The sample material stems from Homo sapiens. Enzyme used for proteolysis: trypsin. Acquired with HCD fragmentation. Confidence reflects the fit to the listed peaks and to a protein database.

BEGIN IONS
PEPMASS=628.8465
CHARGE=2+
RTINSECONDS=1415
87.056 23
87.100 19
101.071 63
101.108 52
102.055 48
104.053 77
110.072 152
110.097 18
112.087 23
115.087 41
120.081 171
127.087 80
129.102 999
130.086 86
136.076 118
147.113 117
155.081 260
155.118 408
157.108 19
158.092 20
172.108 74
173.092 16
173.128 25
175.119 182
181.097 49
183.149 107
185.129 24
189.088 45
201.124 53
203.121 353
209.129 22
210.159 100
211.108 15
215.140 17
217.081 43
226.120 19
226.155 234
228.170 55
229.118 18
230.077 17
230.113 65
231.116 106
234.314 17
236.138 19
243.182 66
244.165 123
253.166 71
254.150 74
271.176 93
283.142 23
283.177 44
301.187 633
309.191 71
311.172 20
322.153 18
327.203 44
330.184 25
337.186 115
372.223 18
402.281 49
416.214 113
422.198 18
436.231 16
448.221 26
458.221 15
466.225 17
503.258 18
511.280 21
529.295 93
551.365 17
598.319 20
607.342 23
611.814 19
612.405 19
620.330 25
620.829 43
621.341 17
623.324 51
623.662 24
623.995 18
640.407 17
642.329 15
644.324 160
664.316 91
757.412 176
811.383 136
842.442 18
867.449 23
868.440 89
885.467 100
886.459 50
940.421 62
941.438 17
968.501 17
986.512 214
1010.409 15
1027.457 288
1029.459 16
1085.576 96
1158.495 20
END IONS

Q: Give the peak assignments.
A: 129.102: y(1)-H2O, 301.187: y(3), 226.155: y(2)-H2O, 986.512: y(9), 757.412: y(7), 644.324: y(6), 244.165: y(2), 147.113: y(1), 416.214: y(4), 885.467: y(8), 1085.576: y(10), 271.176: b(2), 529.295: y(5), 868.440: y(8)-NH3, 130.086: y(1)-NH3, 172.108: b(1), 254.150: b(2)-NH3, 253.166: b(2)-H2O, 243.182: a(2), 101.071: Imm-Q, 101.108: Imm-K, 283.177: y(3)-H2O, 620.330: prec-NH3²⁺, 867.449: y(8)-H2O, 511.280: y(5)-H2O, 372.223: b(3), 968.501: y(9)-H2O, 458.221: int. TQLD

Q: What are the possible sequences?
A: [Carbamyl]-KVTQLDLDGPK - 0.99

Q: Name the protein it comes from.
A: 28 kDa heat- and acid-stable phosphoprotein (PDAP1, Q13442), residues 95 to 105.

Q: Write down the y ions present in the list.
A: y1, y2, y3, y4, y5, y6, y7, y8, y9 and y10.